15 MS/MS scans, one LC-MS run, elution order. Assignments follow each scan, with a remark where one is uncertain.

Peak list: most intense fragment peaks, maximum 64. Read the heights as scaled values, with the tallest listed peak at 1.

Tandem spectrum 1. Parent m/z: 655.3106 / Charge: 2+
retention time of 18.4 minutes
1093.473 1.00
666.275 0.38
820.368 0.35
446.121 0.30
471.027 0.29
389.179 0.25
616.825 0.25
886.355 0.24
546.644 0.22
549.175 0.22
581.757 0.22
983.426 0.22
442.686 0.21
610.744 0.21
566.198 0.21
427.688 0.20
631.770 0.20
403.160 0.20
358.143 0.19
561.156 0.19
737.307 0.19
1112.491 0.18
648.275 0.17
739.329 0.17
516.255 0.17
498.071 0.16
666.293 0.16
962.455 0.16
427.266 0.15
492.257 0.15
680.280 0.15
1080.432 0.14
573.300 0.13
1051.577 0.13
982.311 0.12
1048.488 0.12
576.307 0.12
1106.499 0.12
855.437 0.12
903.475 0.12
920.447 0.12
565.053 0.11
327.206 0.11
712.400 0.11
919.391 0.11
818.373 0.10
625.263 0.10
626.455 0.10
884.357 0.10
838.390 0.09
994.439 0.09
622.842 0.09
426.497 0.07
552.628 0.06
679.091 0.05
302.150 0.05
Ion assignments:
666.29,y6
884.36,y8
442.69,y8²⁺
983.43,y9
327.21,b3
573.30,b5
648.28,y6-H2O
1093.47,y10-H2O
First choice: VVQVM[Oxidation]ASM[Oxidation]AGER (very likely, 90%)
Molecular formula: C52H92N16O19S2; Precursor error: -7.6 ppm; Explained intensity: 21%; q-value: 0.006

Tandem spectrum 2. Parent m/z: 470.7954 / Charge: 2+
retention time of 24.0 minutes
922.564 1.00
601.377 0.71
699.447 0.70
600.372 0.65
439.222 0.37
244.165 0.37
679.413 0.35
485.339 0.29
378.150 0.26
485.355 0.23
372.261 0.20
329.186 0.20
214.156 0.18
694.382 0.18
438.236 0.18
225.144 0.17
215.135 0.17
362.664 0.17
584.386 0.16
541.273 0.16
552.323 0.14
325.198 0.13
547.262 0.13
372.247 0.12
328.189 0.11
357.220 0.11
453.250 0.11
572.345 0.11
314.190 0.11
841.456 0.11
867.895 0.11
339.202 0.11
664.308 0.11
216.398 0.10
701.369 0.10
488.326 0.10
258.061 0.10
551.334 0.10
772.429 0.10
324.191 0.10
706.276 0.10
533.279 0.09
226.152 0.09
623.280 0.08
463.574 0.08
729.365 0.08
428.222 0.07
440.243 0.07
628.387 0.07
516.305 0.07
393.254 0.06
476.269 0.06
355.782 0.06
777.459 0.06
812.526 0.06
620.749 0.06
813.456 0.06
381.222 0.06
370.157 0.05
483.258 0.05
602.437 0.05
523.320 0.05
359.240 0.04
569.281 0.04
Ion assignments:
244.17,y2
372.26,y3
485.34,y4
600.37,y5
699.45,y6
812.53,y7
324.19,b3-NH3
438.24,b4-H2O
439.22,b4-NH3
679.41,b6-H2O
777.46,b7-NH3
214.16,a2
328.19,int. LVD
First choice: QLVDLKPK (near certain, 99%)
Molecular formula: C43H77N11O12; Precursor error: +1.0 ppm; Explained intensity: 35%; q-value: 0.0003

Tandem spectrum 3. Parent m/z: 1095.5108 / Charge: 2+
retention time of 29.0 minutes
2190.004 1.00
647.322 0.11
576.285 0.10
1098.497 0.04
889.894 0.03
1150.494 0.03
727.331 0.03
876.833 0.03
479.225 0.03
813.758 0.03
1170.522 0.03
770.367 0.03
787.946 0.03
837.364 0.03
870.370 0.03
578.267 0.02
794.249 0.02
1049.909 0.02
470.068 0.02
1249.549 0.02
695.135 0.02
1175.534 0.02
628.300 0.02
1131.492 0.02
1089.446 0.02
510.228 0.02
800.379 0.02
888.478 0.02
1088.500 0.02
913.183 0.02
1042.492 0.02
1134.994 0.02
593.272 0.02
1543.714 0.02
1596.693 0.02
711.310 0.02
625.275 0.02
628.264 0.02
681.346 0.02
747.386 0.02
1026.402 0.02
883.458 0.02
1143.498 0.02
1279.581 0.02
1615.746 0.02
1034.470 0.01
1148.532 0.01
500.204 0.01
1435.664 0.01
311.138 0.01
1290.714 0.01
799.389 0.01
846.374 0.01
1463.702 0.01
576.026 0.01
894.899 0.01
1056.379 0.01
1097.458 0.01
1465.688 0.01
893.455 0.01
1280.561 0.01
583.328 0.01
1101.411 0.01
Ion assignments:
479.23,y4
576.29,y5
647.32,y6
1148.53,y11
1279.58,y12
1463.70,y14
727.33,b8
1042.49,b11
1543.71,b16
583.33,y6-CH4SO
1131.49,y11-NH3
510.23,b6-H2O
893.46,b10-H2O
First choice: GVAGDQQAALMGQGC[Carbamidomethyl]VAPGQM[Oxidation]K (very likely, 90%)
Molecular formula: C88H148N28O31S3; Precursor error: +2.0 ppm; Explained intensity: 18%; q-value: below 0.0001

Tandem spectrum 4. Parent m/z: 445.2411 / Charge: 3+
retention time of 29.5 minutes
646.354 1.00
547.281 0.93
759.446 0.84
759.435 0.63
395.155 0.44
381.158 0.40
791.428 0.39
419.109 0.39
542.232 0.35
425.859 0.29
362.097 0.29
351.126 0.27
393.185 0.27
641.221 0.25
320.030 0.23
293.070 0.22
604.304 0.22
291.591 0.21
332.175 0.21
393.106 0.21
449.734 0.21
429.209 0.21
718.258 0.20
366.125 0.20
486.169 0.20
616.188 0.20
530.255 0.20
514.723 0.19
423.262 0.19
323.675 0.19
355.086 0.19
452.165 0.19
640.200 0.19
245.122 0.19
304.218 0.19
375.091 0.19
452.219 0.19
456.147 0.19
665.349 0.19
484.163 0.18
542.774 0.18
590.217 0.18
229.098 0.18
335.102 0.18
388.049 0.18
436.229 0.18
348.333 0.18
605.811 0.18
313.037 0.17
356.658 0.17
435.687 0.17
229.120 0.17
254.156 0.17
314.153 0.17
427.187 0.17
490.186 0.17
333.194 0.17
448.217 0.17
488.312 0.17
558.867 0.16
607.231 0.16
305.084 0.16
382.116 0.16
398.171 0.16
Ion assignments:
547.28,y4
646.35,y5
323.68,y5²⁺
759.44,y6
530.26,y4-NH3
First choice: AFGAEVIVEDRK (very likely, 90%)
Molecular formula: C59H96N16O19; Precursor error: -1.7 ppm; Explained intensity: 18%; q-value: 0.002

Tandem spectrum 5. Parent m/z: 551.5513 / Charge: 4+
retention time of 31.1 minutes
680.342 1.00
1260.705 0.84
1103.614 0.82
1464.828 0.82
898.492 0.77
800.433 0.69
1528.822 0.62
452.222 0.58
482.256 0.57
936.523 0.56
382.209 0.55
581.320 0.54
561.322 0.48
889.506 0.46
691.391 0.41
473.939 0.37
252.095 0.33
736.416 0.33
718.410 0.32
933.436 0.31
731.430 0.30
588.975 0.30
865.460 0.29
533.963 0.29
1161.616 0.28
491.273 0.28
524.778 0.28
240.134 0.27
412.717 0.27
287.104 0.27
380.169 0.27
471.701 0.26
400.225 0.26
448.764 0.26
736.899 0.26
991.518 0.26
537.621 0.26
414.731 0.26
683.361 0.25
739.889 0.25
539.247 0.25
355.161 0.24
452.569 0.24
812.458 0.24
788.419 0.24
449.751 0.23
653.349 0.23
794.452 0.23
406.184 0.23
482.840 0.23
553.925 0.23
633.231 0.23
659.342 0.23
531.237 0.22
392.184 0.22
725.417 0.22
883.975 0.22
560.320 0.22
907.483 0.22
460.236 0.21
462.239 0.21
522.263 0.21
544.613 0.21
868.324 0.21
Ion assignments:
718.41,y6
865.46,y7
1161.62,y10
581.32,y10²⁺
1260.71,y11
736.42,y13²⁺
491.27,y13³⁺
1528.82,y14
800.43,y15²⁺
533.96,y15³⁺
1464.83,y14-CH4SO
382.21,int. PNVA
392.18,int. IDY
First choice: VLIDYAGPNVAKPM[Oxidation]HVGHLR (very likely, 90%)
Molecular formula: C99H159N29O26S; Precursor error: +1.3 ppm; Explained intensity: 27%; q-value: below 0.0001

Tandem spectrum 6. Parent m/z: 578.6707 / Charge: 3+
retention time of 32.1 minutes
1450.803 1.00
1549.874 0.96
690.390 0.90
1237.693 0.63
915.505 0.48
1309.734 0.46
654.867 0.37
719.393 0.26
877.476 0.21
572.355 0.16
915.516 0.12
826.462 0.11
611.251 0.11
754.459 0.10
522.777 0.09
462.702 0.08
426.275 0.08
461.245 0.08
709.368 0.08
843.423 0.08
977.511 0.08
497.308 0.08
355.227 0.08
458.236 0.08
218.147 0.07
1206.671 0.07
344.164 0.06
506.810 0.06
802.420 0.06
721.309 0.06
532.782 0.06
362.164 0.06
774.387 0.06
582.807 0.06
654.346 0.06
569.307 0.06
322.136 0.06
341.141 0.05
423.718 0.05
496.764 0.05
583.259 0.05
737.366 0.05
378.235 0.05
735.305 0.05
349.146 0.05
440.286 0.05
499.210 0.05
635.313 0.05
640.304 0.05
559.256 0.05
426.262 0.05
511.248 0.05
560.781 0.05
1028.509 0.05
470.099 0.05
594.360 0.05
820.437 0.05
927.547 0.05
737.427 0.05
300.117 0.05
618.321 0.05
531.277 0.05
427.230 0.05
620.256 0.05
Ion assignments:
218.15,y2
1237.69,y12
654.87,y13²⁺
690.39,y14²⁺
1450.80,y15
1549.87,y16
426.28,b5
497.31,b6
594.36,b7
First choice: ALVAAAPERGPELAAVAK (very likely, 90%)
Molecular formula: C77H132N22O23; Precursor error: +3.9 ppm; Explained intensity: 47%; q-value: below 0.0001

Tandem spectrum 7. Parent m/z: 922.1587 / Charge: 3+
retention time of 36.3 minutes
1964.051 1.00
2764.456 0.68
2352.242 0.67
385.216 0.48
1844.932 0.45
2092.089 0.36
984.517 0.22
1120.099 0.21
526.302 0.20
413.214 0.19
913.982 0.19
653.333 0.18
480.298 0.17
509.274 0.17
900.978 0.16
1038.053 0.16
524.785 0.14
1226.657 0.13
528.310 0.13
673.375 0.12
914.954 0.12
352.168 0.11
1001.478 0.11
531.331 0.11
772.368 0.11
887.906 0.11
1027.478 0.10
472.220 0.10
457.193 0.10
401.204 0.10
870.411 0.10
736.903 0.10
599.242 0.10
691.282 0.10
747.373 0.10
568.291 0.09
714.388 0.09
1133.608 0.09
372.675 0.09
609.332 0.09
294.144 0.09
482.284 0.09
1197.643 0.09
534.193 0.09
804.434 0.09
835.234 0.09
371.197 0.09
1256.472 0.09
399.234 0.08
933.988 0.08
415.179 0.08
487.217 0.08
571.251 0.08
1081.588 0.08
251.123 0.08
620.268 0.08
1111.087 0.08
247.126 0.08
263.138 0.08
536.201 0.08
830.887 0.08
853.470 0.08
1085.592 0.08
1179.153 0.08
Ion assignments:
480.30,y4
609.33,y5
933.99,y17²⁺
1964.05,y18
2092.09,y19
1120.10,y20²⁺
2352.24,y21
413.21,b5
526.30,b6
673.38,b7
1038.05,y19-NH3²⁺
1111.09,y20-H2O²⁺
509.27,b6-NH3
2764.46,p
First choice: AGGQVLFQPNAEVVHLGHTSLEHPVK (very likely, 90%)
Molecular formula: C124H194N36O36; Precursor error: +3.1 ppm; Explained intensity: 42%; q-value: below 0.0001

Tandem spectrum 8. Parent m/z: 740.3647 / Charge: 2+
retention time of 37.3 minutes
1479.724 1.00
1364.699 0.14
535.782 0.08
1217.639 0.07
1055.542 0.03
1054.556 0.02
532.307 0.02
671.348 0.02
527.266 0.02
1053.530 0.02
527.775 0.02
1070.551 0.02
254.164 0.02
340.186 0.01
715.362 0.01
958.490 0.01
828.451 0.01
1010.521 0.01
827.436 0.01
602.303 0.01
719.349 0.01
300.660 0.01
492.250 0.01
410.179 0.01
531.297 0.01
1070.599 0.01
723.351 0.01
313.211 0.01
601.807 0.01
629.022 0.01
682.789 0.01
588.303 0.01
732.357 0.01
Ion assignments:
531.30,y4
1070.55,y9
535.78,y9²⁺
1217.64,y10
1364.70,y11
410.18,b3
313.21,y2-H2O
827.44,y7-NH3
1053.53,y9-NH3
527.27,y9-NH3²⁺
1479.72,p
340.19,int. PEI
First choice: DFFPEIAEAERR (very likely, 90%)
Molecular formula: C66H98N18O21; Precursor error: -0.4 ppm; Explained intensity: 81%; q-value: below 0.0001

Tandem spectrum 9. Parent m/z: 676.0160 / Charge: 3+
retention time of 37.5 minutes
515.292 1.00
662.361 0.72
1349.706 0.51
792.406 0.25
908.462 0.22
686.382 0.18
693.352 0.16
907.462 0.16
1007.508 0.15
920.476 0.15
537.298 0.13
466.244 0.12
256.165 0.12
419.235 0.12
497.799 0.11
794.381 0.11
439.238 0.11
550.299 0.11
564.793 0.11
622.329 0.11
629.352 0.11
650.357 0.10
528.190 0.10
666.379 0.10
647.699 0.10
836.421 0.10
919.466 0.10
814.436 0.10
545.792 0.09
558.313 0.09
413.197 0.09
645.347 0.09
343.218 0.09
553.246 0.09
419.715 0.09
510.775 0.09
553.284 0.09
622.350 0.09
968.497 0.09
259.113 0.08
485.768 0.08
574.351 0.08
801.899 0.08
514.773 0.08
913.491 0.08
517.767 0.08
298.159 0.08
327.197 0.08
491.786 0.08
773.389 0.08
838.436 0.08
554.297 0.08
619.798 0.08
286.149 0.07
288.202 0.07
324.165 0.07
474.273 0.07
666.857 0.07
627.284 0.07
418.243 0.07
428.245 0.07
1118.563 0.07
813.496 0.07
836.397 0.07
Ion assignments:
418.24,y4
515.29,y5
662.36,y6
919.47,y9
256.17,b3
327.20,b4
650.36,b7
836.42,b9
907.46,b10
510.78,b11²⁺
554.30,b12²⁺
773.39,y7-H2O
324.17,int. SHV
First choice: AALASHVADALSGAEFPAATR (near certain, 99%)
Molecular formula: C88H140N26O29; Precursor error: -0.9 ppm; Explained intensity: 33%; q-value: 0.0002

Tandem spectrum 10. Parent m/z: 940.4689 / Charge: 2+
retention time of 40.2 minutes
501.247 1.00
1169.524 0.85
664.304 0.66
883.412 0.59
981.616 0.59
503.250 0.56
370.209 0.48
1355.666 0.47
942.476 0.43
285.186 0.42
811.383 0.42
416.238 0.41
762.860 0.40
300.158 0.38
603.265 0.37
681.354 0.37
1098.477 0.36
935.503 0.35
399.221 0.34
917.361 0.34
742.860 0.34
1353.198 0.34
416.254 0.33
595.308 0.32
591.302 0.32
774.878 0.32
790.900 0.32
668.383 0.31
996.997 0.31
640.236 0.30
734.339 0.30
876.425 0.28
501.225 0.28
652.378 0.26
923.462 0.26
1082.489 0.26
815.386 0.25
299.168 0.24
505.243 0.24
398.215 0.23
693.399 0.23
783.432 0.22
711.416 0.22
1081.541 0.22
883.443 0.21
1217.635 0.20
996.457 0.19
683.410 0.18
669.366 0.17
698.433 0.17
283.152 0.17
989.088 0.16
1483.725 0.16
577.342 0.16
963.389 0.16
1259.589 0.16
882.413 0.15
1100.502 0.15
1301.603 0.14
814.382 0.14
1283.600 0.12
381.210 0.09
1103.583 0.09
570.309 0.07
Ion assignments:
501.25,y5
664.30,y6
811.38,y7
882.41,y8
1098.48,y10
1169.52,y11
790.90,y15²⁺
300.16,b3
399.22,b4
711.42,b7
381.21,b4-H2O
693.40,b7-H2O
683.41,a7
370.21,int. AVQA
First choice: EVAVQAIADTAFYPDGGR (very likely, 90%)
Molecular formula: C83H126N22O28; Precursor error: +6.4 ppm; Explained intensity: 29%; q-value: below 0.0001

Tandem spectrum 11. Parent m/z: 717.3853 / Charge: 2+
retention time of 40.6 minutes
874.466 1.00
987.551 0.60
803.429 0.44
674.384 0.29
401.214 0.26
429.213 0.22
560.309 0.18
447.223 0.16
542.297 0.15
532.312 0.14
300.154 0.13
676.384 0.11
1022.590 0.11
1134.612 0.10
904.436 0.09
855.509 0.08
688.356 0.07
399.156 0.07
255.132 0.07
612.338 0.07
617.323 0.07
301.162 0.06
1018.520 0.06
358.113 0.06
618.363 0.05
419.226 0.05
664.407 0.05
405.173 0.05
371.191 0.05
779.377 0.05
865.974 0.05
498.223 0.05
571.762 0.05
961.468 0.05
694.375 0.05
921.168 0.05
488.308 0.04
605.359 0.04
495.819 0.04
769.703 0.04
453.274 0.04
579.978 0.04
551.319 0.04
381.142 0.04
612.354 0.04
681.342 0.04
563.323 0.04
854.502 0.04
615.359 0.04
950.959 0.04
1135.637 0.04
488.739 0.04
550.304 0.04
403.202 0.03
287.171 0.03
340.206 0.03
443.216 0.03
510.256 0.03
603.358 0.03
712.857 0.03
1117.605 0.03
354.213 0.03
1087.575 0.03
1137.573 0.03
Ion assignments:
674.38,y6
803.43,y7
874.47,y8
987.55,y9
1134.61,y10
300.15,b3
447.22,b4
560.31,b5
1117.61,y10-NH3
429.21,b4-H2O
542.30,b5-H2O
419.23,a4
532.31,a5
371.19,int. IAEG
First choice: EGLFIAEGETVLR (very likely, 90%)
Molecular formula: C64H104N16O21; Precursor error: -0.1 ppm; Explained intensity: 57%; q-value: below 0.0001

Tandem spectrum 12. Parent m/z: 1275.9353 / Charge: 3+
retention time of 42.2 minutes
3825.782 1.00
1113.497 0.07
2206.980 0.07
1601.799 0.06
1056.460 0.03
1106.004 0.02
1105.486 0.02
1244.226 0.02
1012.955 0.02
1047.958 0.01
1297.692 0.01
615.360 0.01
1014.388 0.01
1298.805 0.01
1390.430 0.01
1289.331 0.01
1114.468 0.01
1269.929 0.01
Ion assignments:
615.36,y6
1601.80,y16
1012.96,b19²⁺
1056.46,b20²⁺
1047.96,b20-NH3²⁺
2206.98,b21-H2O
1269.93,p-H2O³⁺
3825.78,p
First choice: KAAAC[Carbamidomethyl]DAAAEELSQYGEC[Carbamidomethyl]VSLPGDVSTMEGIQGLAAR (toss-up, 60%)

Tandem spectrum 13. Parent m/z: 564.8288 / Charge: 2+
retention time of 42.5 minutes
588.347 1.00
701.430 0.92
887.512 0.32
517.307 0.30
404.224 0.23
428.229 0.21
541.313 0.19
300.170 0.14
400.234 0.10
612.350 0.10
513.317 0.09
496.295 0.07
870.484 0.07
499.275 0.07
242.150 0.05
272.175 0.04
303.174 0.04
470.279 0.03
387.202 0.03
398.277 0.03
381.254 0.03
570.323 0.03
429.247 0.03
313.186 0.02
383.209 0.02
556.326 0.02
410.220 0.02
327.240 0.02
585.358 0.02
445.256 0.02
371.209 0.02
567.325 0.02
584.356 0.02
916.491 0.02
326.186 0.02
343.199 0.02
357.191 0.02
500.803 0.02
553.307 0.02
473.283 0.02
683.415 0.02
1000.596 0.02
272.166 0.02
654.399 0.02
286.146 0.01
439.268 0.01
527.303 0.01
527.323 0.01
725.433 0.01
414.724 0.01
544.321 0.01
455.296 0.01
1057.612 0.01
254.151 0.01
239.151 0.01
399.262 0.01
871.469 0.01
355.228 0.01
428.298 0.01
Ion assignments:
303.17,y3
404.22,y4
517.31,y5
588.35,y6
701.43,y7
887.51,y8
1000.60,y9
500.80,y9²⁺
1057.61,y10
242.15,b3
428.23,b4
541.31,b5
612.35,b6
725.43,b7
387.20,y4-NH3
683.42,y7-H2O
870.48,y8-NH3
410.22,b4-H2O
400.23,a4
513.32,a5
584.36,a6
272.18,int. LW-CO
300.17,int. LW
343.20,int. ALTG
357.19,int. GLW
371.21,int. WLA
399.26,int. LALT
470.28,int. GLWL
First choice: AGLWLALTGAR (near certain, 99%)
Molecular formula: C52H85N15O13; Precursor error: -1.8 ppm; Explained intensity: 86%; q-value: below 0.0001

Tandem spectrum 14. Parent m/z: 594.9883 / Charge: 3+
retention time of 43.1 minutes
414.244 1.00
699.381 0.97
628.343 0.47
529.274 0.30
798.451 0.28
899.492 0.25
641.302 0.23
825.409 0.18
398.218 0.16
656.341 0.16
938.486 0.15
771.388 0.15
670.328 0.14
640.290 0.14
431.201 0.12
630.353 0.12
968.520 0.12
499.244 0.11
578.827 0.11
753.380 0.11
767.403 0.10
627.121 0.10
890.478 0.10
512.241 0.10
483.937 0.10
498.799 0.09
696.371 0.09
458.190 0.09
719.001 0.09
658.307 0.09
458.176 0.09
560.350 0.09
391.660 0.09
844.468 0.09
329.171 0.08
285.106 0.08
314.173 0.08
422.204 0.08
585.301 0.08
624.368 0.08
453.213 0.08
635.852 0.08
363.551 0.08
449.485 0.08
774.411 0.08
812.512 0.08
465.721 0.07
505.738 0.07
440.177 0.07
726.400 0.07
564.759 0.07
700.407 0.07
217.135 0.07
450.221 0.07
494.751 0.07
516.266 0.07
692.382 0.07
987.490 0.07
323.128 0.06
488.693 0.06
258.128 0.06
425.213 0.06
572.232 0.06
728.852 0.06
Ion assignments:
414.24,y4
529.27,y5
628.34,y6
699.38,y7
798.45,y8
899.49,y9
658.31,b7
771.39,b8
640.29,b7-H2O
753.38,b8-H2O
314.17,int. AEI
First choice: SIAGEAEILTVAVDPAAR (very likely, 90%)
Molecular formula: C77H131N21O27; Precursor error: -5.2 ppm; Explained intensity: 44%; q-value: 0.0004

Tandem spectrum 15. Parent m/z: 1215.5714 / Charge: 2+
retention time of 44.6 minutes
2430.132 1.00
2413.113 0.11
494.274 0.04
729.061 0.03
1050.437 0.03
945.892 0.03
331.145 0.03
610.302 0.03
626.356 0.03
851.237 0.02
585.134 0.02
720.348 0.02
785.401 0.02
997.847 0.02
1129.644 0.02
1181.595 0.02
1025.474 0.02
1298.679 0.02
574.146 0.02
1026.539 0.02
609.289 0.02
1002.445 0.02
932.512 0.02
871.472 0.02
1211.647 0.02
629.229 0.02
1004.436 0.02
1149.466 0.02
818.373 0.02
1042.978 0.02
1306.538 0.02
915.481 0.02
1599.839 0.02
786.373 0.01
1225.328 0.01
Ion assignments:
494.27,y4
1211.65,y11
1298.68,y12
1306.54,b14
2430.13,p
First choice: GFGNGNGNDGIESSVGVFIDGVYR (toss-up, 60%)

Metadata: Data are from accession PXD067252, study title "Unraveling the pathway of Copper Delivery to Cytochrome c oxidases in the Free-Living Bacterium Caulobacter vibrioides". The sample was sourced from Caulobacter vibrioides NA1000. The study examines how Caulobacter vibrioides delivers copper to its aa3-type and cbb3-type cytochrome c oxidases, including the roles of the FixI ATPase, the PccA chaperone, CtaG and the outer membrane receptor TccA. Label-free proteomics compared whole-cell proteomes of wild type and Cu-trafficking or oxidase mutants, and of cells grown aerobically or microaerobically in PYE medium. Enzyme used for proteolysis: trypsin. Data were collected on timsTOF Pro.